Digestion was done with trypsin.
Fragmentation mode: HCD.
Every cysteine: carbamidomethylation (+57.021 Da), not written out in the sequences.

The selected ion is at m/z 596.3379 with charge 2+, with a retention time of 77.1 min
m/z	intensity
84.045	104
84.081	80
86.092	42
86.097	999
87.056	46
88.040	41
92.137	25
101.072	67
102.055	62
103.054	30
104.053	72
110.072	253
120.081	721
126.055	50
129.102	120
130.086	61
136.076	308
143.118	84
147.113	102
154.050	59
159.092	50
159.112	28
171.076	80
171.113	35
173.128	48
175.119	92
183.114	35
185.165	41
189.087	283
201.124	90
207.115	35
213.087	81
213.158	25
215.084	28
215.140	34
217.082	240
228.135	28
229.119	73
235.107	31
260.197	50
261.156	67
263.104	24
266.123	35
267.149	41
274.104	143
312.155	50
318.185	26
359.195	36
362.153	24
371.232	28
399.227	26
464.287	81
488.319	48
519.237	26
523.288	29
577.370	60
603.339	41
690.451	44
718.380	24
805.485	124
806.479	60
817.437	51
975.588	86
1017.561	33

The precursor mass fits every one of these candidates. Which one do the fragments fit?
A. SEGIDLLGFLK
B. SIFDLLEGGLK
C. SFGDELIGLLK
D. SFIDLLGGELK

A fits best. Matched b and y ions by option: 9 for A, 3 for B, 3 for C and 3 for D.

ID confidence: firm, 99%
Assignments: imm(L/I) (86.10); imm(F) (120.08); a2 (189.09); b2 (217.08); b3 (274.10); y7 (805.49); y1-H2O (129.10); imm(E-H2O) (84.05); y1 (147.11); internal ID-CO (201.12); y9 (975.59); internal GI-CO (143.12); y4 (464.29); imm(K-NH3) (84.08); internal ID (229.12); imm(E) (102.06); y1-NH3 (130.09); y5 (577.37); y2 (260.20); y6 (690.45); imm(D) (88.04); internal GI (171.11); internal GIDL (399.23)